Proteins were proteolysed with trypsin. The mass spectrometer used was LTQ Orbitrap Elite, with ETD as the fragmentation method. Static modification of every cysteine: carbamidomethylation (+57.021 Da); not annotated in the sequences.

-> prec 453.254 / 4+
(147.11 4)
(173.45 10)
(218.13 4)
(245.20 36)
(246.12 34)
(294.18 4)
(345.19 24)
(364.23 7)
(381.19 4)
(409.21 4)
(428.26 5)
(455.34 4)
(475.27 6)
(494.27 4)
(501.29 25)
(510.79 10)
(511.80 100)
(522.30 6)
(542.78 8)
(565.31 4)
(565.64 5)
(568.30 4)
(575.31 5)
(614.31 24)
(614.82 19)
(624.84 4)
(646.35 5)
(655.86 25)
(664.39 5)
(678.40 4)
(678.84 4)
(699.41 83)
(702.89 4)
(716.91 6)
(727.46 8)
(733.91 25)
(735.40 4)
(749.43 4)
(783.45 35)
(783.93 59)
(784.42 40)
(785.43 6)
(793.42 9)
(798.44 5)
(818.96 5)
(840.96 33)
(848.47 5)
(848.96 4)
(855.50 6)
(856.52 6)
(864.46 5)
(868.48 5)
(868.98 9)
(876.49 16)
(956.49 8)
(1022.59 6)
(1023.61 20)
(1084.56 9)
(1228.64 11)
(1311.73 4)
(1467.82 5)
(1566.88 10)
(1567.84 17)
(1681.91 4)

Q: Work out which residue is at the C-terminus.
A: Lysine (K)

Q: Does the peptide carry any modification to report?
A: Negative.

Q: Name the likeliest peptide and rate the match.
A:
1. VKLPEDCPQLLRVDK - 0.99

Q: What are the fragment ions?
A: c6 699.41 | c2 245.20 | c13++ 783.45 | z2 246.12 | c14++ 840.96 | z4 501.29 | c12++ 733.91 | c11++ 655.86 | z3 345.19 | z10+H 1228.64 | c9 1084.56 | z6 727.46 | c9++ 542.78 | c8 956.49 | z6++ 364.23 | z7+H 856.52 | z7++ 428.26 | z14+++ 565.64 | c4 455.34 | y1 147.11 | z11++ 678.84

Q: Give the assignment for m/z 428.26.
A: m/z 428.26 is assigned as z7++, that is, the last 7 residues (QLLRVDK), charge 2+.

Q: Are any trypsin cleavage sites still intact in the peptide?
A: Missed sites: 2, after K2 and R12.

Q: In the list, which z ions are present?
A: z2, z3, z4, z6, z7, z11 and z14.

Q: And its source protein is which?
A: Plexin-A4 (Plxna4, Q80UG2), residues 694 to 708.